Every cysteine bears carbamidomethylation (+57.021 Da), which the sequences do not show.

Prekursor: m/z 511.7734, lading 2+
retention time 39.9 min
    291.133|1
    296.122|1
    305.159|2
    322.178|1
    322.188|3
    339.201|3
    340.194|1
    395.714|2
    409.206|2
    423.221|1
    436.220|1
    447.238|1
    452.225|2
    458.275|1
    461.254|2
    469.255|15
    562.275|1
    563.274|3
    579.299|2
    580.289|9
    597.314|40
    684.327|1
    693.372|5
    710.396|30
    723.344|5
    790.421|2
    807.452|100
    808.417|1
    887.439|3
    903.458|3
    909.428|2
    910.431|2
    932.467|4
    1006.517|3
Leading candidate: TNPLQFFR
ID confidence: 0.99
PTMs: none; Precursor error: -2.2 ppm; Backbone bonds with an ion: 6 of 7; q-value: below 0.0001; Precursor neutral mass: 1021.532 Da; Stretches of unproven order: F7-R8
Interpreted peaks: 807.452 (y6); 597.314 (y4); 710.396 (y5); 469.255 (y3); 580.289 (y4-NH3); 693.372 (y5-NH3); 339.201 (internal PLQ); 322.188 (y2); 395.714 (y6-NH3 2+); 790.421 (y6-NH3); 461.254 (y7 2+); 409.206 (b4-NH3); 452.225 (y3-NH3); 305.159 (y2-NH3); 684.327 (b6-NH3); 296.122 (b3-NH3)

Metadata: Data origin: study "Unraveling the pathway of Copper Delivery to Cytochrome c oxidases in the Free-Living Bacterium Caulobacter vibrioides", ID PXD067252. The origin of the sample is Caulobacter vibrioides NA1000. Sample details: strain: NA1000; material: whole cells. Cleaved with trypsin. Instrument of acquisition: timsTOF Pro.